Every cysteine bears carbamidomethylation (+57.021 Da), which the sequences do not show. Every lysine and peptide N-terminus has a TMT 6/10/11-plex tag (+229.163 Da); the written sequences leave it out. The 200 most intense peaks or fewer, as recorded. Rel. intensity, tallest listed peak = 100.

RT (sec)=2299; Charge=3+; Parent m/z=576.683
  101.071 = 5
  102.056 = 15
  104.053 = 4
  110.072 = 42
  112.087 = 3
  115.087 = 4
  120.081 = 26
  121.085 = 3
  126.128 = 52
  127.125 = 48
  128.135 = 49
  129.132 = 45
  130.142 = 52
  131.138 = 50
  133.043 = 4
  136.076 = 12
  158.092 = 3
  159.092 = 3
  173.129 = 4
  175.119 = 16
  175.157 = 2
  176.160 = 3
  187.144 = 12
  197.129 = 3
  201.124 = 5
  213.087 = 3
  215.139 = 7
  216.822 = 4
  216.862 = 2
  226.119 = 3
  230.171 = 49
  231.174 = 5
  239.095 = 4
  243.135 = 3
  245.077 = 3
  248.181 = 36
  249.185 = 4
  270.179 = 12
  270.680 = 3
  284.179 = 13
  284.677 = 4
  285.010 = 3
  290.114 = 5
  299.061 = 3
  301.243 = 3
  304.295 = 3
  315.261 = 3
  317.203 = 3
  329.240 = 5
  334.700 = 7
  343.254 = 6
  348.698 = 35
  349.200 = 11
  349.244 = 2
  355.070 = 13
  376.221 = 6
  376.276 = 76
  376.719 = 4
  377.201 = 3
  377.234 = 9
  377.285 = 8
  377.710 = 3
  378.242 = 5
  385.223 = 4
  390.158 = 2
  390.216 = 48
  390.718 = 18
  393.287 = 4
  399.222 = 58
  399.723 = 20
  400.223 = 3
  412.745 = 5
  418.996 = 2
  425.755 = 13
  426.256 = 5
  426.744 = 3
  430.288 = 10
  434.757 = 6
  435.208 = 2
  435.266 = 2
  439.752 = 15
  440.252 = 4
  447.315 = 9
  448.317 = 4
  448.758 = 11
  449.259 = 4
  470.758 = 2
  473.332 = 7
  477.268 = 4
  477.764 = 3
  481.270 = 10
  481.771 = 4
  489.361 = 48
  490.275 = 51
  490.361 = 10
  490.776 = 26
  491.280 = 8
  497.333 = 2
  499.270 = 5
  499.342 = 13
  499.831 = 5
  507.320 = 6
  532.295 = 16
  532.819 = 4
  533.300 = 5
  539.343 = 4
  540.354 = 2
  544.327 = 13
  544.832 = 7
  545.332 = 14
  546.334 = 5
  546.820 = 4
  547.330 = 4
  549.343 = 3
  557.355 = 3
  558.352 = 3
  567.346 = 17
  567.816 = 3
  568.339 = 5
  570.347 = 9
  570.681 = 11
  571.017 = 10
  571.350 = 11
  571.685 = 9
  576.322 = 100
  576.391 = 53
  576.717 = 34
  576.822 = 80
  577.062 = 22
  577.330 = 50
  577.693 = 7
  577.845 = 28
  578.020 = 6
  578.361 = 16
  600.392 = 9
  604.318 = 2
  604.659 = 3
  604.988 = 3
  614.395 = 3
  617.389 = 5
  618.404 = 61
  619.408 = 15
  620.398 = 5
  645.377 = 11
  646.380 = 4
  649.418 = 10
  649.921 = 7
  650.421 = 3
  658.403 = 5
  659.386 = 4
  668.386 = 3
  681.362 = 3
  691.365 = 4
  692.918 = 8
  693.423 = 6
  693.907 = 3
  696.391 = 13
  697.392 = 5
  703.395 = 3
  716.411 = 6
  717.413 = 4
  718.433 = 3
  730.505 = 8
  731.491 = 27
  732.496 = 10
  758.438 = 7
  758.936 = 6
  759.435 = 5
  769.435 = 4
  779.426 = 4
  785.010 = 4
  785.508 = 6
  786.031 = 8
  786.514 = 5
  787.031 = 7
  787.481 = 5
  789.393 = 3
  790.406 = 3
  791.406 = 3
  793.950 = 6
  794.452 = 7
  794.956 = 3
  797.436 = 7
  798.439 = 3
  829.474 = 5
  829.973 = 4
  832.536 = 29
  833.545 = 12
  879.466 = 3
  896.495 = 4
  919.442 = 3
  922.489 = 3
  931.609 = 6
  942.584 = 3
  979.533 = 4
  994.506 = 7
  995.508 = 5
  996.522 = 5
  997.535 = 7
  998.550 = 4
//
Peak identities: immonium E at 102.056; immonium H at 110.072; tag reporter at 126.128; tag reporter at 127.125; tag reporter at 128.135; tag reporter at 129.132; tag reporter at 130.142; tag reporter at 131.138; internal TV-CO at 173.129; internal TI-CO at 187.144; internal TI-H2O at 197.129; internal TV at 201.124; internal TI at 215.139; intact tag at 230.171; intact tag M+1 at 231.174; internal IE at 243.135; b3++ at 284.179; b3++ M+1 at 284.677; a1 at 315.261; b1 at 343.254; b4++ at 348.698; b4++ M+1 at 349.200; y1 at 376.276; b5-H2O++ at 390.216; b5-H2O++ M+1 at 390.718; b5++ at 399.222; b5++ M+1 at 399.723; b5++ M+2 at 400.223; b2 at 430.288; b6-H2O++ at 439.752; b6-H2O++ M+1 at 440.252; b6++ at 448.758; b6++ M+1 at 449.259; y2 at 489.361; b7-H2O++ at 490.275; y2 M+1 at 490.361; b7-H2O++ M+1 at 490.776; b7-H2O++ M+2 at 491.280; b8-H2O++ at 546.820; b3-H2O at 549.343; b3 at 567.346; y3-H2O at 600.392; y3 at 618.404; y3 M+1 at 619.408; b4 at 696.391; b4 M+1 at 697.392; y4 at 731.491; y4 M+1 at 732.496; b5-H2O at 779.426; b5 at 797.436; b5 M+1 at 798.439; y5 at 832.536; y5 M+1 at 833.545; b6 at 896.495; y6 at 931.609; b7-H2O at 979.533
Likeliest peptide: LSHETVTIELK
Estimated probability: 0.99
Modified residues: only the fixed ones
Matched intensity: 50%
Cleavages seen: 10 of 10
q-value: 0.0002
Residues the ladder does not order: none

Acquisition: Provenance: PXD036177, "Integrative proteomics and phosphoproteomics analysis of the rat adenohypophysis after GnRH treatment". The sample under study is from Rattus norvegicus. Conditions of this sample: material: adenohypophysis; multiplexed conditions: negative control and GnRH (gonadorelin) treated. Proteins were proteolysed with trypsin. Precursors were fragmented using HCD; instrument: Q Exactive HF.